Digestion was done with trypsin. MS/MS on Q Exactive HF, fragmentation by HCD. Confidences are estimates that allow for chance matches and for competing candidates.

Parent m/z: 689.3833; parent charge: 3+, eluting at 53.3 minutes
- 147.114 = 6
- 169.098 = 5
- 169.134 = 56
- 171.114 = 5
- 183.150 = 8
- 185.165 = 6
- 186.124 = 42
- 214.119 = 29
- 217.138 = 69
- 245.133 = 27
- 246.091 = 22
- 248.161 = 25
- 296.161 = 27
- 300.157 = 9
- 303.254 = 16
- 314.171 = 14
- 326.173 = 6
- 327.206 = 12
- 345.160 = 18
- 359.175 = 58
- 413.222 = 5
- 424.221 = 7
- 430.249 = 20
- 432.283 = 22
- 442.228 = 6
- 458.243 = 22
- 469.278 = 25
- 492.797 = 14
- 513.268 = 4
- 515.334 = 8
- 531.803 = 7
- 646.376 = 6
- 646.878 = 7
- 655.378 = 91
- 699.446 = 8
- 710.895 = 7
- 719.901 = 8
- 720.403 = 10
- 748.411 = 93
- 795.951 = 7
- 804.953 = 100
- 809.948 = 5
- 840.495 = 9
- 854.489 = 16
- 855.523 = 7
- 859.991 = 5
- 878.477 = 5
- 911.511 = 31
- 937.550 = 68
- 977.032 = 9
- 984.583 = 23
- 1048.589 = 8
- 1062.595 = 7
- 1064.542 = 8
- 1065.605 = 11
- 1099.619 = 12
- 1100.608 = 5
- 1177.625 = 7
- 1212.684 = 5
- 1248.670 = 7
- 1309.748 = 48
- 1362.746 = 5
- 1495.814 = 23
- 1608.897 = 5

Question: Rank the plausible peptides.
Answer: IMNVIGEPIDERGPIK(prop)TK
Assignment confidence: fairly high

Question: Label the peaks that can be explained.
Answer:
804.953 → y14++
748.411 → y13++
655.378 → y11++
217.138 → a2+
359.175 → b3+
1309.748 → y11+
186.124 → internal NV-CO
911.511 → y16++
214.119 → internal NV
245.133 → b2+
248.161 → y2+
984.583 → y8+
1495.814 → y13+
458.243 → b4+
246.091 → internal MN
432.283 → y3+
430.249 → a4+
345.160 → internal MNV
854.489 → y15++
492.797 → y8++
1099.619 → y9+
327.206 → internal NVI
720.403 → y12++ isotope
300.157 → internal IGE
977.032 → y17++
699.446 → y6+
719.901 → y12++
1064.542 → b10-H2O+
795.951 → y14-H2O++
710.895 → y12-H2O++
646.878 → y11-H2O++ isotope
147.114 → y1+
646.376 → y11-H2O++
326.173 → internal PID
1608.897 → y14+
171.114 → internal IG
1212.684 → y10+

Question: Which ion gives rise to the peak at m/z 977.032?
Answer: The ion y17++ accounts for m/z 977.032: the last 17 residues (MNVIGEPIDERGPIKTK), charge 2+.

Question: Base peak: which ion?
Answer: Peak at m/z 804.953, assigned y14++: the last 14 residues (IGEPIDERGPIKTK), charge 2+.

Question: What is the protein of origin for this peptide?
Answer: ATP synthase F(1) complex subunit beta, mitochondrial (ATP5F1B, P06576), residues 144 to 161.